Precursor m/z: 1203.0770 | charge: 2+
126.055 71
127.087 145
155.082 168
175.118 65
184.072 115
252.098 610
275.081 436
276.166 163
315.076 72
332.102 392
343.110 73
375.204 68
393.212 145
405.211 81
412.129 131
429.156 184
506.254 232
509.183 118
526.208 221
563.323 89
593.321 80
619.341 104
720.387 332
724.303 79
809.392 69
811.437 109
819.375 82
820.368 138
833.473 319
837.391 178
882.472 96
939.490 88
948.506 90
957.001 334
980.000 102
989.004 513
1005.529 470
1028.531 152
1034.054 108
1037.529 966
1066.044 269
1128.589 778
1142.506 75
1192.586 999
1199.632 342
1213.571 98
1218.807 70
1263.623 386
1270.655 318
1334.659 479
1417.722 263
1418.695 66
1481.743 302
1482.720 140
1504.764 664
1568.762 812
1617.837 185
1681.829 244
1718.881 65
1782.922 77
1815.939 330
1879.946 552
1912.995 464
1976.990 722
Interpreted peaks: 127.087 int(GP-CO); 155.082 int(GP); 175.118 y_1; 275.081 b_2; 276.166 y_2; 315.076 b_3-NH3; 332.102 b_3; 393.212 int(PPPT); 405.211 y_3; 412.129 b_4-NH3; 429.156 b_4; 506.254 y_4; 509.183 b_5-NH3; 526.208 b_5; 619.341 y_5; 720.387 y_6; 724.303 b_7; 809.392 a_8; 819.375 b_8-H2O; 820.368 b_8-NH3; 833.473 y_7; 837.391 b_8; 948.506 y_8; 957.001 y_18-CH4SO++; 980.000 y_18-H2O++; 989.004 y_18++; 1005.529 y_19-CH4SO++; 1028.531 y_19-H2O++; 1037.529 y_19++; 1066.044 y_20++; 1128.589 y_10-CH4SO; 1192.586 y_10; 1199.632 y_11-CH4SO; 1213.571 b_12; 1263.623 y_11; 1270.655 y_12-CH4SO; 1334.659 y_12; 1417.722 y_13-CH4SO; 1481.743 y_13; 1504.764 y_14-CH4SO; 1568.762 y_14; 1617.837 y_15-CH4SO; 1681.829 y_15; 1815.939 y_17-CH4SO; 1879.946 y_17; 1912.995 y_18-CH4SO; 1976.990 y_18
Match: NC[Carbamidomethyl]GPPPTLSFAAPM[Oxidation]DITLTETR
ID confidence: almost certain, 99%
Elemental formula: C103H165N27O35S2 | Calculated monoisotopic mass: 2404.1403 Da | Error: -0.3 ppm | Explained intensity: 88% | Bonds covered: 18 of 21 | From protein: C4b-binding protein alpha chain (C4BPA, P04003) | Protein positions: 49-70 | Neutral mass: 2404.139 Da | Stretches of unproven order: N1-C2, P6-T7, P13-M14

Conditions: The sample originates from Homo sapiens. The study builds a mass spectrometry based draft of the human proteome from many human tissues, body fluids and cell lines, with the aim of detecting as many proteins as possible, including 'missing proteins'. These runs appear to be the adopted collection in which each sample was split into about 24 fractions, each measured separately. Fragmented by HCD.